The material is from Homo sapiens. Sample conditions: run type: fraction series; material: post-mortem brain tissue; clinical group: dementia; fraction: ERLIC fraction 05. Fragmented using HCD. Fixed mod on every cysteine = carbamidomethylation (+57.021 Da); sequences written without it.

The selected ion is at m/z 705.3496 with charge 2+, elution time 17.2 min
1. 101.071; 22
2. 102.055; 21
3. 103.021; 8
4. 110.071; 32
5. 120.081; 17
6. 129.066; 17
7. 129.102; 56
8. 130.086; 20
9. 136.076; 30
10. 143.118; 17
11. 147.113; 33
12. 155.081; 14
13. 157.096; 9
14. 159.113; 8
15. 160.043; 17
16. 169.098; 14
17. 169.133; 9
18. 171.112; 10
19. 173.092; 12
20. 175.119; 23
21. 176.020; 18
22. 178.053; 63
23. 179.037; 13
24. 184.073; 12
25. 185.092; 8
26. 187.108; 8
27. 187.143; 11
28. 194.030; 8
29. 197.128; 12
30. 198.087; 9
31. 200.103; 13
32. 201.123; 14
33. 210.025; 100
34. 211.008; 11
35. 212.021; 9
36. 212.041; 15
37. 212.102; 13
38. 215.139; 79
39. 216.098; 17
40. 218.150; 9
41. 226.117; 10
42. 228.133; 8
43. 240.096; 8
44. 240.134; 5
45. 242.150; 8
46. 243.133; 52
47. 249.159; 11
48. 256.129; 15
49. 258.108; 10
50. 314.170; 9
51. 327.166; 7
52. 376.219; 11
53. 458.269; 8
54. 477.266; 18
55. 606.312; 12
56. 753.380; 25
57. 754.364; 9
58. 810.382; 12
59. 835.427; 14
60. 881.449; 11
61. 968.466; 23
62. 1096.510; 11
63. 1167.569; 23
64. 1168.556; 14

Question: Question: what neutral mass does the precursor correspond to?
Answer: In daltons, 1408.685, from (m/z − 1.00728) × 2.

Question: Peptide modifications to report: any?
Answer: Yes, this peptide carries deamidation on Q2.

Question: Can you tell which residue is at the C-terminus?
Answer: That is lysine (K).

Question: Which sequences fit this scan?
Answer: LQ[+0.9840]AGASQFETSAAK
Chance of being right: 0.99

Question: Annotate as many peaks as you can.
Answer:
101.071 Imm-Q
102.055 Imm-E
120.081 Imm-F
129.102 y1-H2O
130.086 y1-NH3
147.113 y1
198.087 int. GAS-H2O
200.103 int. AGA
201.123 y2-NH3
215.139 a2
216.098 int. GAS
218.150 y2
243.133 b2
258.108 int. Q[+0.9840]AG
314.170 b3
376.219 y4
477.266 y5
606.312 y6
753.380 y7
968.466 y9
1167.569 y12

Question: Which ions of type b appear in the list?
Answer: b2 and b3.

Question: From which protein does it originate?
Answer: Vesicle-associated membrane protein 2 (VAMP2, P63027), residues 70 to 83; it is shared, with other genes numbering 1.